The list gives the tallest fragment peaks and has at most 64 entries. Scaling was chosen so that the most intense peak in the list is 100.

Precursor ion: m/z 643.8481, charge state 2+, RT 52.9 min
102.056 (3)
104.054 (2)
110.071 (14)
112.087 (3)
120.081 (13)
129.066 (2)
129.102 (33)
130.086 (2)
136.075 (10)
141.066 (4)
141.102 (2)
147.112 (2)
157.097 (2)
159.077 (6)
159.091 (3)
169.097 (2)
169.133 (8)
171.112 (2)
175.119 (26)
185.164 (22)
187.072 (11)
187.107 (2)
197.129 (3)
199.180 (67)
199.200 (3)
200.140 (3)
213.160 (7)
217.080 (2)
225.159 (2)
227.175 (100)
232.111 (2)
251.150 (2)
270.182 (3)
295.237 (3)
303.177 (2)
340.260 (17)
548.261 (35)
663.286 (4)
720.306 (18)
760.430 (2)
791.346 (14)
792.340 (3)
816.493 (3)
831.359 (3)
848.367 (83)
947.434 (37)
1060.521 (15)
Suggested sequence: LLLVGAGDNC[Carbamidomethyl]VR 0.99
Modifications: carbamidomethylation on C10 | Molecular formula: C54H95N17O17S | Theoretical neutral mass: 1285.6813 Da | Error: +0.3 ppm | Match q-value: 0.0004 | Precursor neutral mass: 1285.682 Da
Explained peaks:
m/z 112.09: Imm-R-NH3
m/z 129.07: internal GA
m/z 129.10: internal VG-CO
m/z 157.10: internal VG
m/z 175.12: y1
m/z 185.16: internal LV-CO
m/z 199.18: a2
m/z 213.16: internal LV
m/z 227.18: b2
m/z 270.18: internal LVG
m/z 340.26: b3
m/z 548.26: y4
m/z 663.29: y5
m/z 720.31: y6
m/z 791.35: y7
m/z 848.37: y8
m/z 947.43: y9
m/z 1060.52: y10

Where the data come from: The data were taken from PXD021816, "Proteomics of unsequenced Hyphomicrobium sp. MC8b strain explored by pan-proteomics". The sample was prepared from Hyphomicrobium sp. MC8b. Conditions of this sample: strain: MC8b; material: cells; medium: mineral minimal medium; time: exponential phase; genome: PRJEB40967. Cleavage enzyme: trypsin. What were the spectra measured on? Q Exactive HF.